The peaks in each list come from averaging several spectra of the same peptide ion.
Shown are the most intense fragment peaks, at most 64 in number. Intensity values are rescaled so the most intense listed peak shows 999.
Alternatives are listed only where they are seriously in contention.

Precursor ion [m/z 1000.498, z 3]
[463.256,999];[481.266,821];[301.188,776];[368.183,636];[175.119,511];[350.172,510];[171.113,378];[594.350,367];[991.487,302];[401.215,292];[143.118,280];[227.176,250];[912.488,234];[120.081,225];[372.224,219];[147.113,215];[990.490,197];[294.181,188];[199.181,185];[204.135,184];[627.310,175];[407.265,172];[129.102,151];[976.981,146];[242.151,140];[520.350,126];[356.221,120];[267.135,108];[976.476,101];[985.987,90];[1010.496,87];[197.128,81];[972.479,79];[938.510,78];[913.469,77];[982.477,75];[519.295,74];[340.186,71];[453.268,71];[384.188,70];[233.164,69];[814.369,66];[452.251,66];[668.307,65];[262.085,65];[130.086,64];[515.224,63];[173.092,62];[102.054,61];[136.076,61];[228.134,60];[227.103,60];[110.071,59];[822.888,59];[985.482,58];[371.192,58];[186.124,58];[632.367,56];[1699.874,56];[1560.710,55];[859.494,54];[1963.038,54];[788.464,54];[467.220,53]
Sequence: AVAEGANM[Oxidation]PTTIEATELFQQAGVLFAPGK with a sodium ion in place of a proton (+21.982 Da); the site is not settled, probability 90%
From protein: NADP-specific glutamate dehydrogenase (gdhA, P00370); Location: 342-370; Species: Escherichia coli
Marked peaks:
[463.256,999] unknown;[481.266,821] unknown;[301.188,776] y3;[368.183,636] unknown;[175.119,511] unknown;[350.172,510] unknown;[171.113,378] b2;[594.350,367] unknown;[991.487,302] unknown;[401.215,292] unknown;[143.118,280] a2;[227.176,250] unknown;[912.488,234] unknown;[120.081,225] Imm-F;[372.224,219] y4;[147.113,215] y1;[990.490,197] unknown;[294.181,188] unknown;[199.181,185] unknown;[204.135,184] y2;[627.310,175] unknown;[407.265,172] unknown;[129.102,151] y1-18;[976.981,146] unknown;[242.151,140] b3;[520.350,126] unknown;[356.221,120] unknown;[267.135,108] unknown;[976.476,101] unknown;[985.987,90] unknown;[1010.496,87] unknown;[197.128,81] unknown;[972.479,79] unknown;[938.510,78] unknown;[913.469,77] unknown;[982.477,75] unknown;[519.295,74] y5;[340.186,71] unknown;[453.268,71] unknown;[384.188,70] unknown;[233.164,69] unknown;[814.369,66] unknown;[452.251,66] unknown;[668.307,65] unknown;[262.085,65] unknown;[130.086,64] y1-17;[515.224,63] unknown;[173.092,62] unknown;[102.054,61] Imm-E;[136.076,61] unknown;[228.134,60] int(AGV);[227.103,60] unknown;[110.071,59] unknown;[822.888,59] unknown;[985.482,58] unknown;[371.192,58] b4;[186.124,58] y2-18;[632.367,56] y6;[1699.874,56] unknown;[1560.710,55] b16-64;[859.494,54] y9;[1963.038,54] unknown;[788.464,54] y8;[467.220,53] unknown

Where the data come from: Species: Escherichia coli. The experiment used HCD for fragmentation.